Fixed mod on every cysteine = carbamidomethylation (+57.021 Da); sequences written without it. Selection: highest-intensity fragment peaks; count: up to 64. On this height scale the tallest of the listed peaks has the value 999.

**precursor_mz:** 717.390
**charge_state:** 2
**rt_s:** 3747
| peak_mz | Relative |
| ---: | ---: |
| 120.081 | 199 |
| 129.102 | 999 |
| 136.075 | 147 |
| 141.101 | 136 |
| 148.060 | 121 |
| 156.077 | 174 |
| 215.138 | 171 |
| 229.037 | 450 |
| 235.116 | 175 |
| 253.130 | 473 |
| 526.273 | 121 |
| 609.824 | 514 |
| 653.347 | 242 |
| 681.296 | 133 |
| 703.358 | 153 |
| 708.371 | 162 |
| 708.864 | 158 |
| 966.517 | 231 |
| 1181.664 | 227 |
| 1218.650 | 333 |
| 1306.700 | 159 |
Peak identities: y1 (156.077), y2 (253.130), y10 (1218.650), y10(2+) (609.824), y11(2+) (653.347), b10 (1181.664), b9-NH3(2+) (526.273)
First choice: KSPEDLERLLPH
Estimated probability: 90%
Modifications: none
Intensity explained: 38%
Bond coverage: 4 of 11
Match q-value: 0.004
Taxon: Homo sapiens
Precursor neutral mass: 1432.765 Da
Order not shown by the fragments: P3-L10

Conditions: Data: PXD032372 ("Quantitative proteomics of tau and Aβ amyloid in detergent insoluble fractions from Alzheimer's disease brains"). This one is from Homo sapiens. Enzyme used for proteolysis: Lys-N. Setup: Orbitrap Eclipse, HCD.